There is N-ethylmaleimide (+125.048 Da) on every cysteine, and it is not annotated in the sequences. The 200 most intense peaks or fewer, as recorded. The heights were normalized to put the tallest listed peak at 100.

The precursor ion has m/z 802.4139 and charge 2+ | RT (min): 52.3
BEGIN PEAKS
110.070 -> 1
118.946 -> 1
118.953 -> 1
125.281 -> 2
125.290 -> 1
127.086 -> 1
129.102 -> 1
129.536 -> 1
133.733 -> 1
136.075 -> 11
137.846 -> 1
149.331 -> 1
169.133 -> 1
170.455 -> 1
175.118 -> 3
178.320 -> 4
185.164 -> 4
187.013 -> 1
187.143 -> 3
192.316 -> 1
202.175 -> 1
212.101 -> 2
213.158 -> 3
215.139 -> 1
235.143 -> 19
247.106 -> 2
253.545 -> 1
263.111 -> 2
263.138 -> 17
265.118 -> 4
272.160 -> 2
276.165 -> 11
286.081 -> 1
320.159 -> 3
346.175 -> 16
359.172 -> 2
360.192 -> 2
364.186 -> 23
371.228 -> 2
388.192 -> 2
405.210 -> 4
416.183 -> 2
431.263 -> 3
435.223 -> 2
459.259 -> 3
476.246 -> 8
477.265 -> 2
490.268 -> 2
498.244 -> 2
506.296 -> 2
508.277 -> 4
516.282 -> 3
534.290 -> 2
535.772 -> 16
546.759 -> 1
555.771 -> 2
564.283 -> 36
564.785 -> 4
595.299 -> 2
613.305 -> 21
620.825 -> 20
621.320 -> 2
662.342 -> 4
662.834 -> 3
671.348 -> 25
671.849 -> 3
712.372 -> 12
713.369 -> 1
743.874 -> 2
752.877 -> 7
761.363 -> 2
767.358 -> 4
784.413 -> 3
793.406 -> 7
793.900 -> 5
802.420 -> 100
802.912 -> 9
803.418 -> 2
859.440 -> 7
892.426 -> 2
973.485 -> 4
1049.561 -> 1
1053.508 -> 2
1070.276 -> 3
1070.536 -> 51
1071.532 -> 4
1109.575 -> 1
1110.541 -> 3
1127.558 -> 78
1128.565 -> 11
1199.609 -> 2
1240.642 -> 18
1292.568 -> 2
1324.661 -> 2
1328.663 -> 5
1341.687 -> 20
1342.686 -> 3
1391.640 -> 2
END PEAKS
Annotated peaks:
175.118  y1
276.165  y2
405.210  y3
476.246  y4
613.305  y5
712.372  y6
859.440  y7
973.485  y8
1070.536  y9
535.772  y9++
1127.558  y10
564.283  y10++
1240.642  y11
620.825  y11++
1341.687  y12
671.348  y12++
752.877  y13++
263.138  b2
364.186  b3
477.265  b4
534.290  b5
1199.609  b11
1328.663  b12
595.299  y5-H2O
1053.508  y9-NH3
1110.541  y10-NH3
555.771  y10-NH3++
1324.661  y12-NH3
662.342  y12-H2O++
662.834  y12-NH3++
743.874  y13-H2O++
346.175  b3-H2O
459.259  b4-H2O
516.282  b5-H2O
235.143  a2
506.296  a5
793.406  precursor-H2O++
187.143  internal TL-CO
212.101  internal PN
215.139  internal TL
247.106  internal YT-H2O
265.118  internal YT
272.160  internal TLG
359.172  internal PNF
435.223  internal YTLG
498.244  internal NFVH
110.070  imm. H
136.075  imm. Y
564.785  y10++ isotope
671.849  y12++ isotope
1071.532  y9 isotope
1128.565  y10 isotope
1342.686  y12 isotope
Possible sequences:
1. VYTLGPNFVHAETR (near certain, 99%)
Mods: none
Elemental formula: C73H110N20O21
Monoisotopic mass: 1602.8154 Da
Precursor mass error: -1.4 ppm
Matched intensity: 73%
Backbone bonds with an ion: 13 of 13
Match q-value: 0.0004
Neutral mass: 1602.813 Da
Residues whose order the peaks leave open: none

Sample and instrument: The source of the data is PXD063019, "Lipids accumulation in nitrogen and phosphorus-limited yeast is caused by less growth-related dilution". Organisms in this study: Yarrowia lipolytica and Rhodotorula toruloides. Enzyme: trypsin. Fragmentation | HCD.